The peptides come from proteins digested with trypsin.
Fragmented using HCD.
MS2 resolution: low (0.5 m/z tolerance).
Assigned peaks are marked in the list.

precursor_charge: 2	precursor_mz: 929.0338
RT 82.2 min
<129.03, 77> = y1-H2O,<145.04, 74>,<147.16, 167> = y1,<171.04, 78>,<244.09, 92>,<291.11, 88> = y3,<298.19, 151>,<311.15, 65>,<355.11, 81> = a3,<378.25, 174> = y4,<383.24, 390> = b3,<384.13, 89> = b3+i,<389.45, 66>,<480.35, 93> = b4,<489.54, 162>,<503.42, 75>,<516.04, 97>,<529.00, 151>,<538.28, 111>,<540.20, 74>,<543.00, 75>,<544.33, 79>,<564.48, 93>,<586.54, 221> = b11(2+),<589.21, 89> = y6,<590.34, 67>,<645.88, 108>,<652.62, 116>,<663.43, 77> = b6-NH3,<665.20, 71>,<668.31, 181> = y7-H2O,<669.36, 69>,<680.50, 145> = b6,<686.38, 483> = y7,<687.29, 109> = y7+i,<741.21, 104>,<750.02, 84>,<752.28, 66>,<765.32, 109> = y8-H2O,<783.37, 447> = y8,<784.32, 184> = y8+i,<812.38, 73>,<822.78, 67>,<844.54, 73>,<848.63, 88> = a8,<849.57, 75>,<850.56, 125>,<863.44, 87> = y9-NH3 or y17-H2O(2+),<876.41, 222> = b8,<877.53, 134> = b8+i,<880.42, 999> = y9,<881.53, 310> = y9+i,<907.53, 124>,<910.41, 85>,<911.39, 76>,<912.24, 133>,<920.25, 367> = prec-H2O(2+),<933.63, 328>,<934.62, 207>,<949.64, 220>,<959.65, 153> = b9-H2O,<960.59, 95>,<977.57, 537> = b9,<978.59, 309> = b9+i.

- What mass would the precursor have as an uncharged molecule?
  (m/z − 1.00728) × 2 = 1856.053 Da.

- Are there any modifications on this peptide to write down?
  No, none.

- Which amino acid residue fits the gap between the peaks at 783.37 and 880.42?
  gap=97.05; residue=proline (P); residue mass=97.05

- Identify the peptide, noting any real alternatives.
  LLRPLSPVTPPPPNSGSK (confidence 0.99)

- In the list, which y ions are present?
  y1, y3, y4, y6, y7, y8 and y9.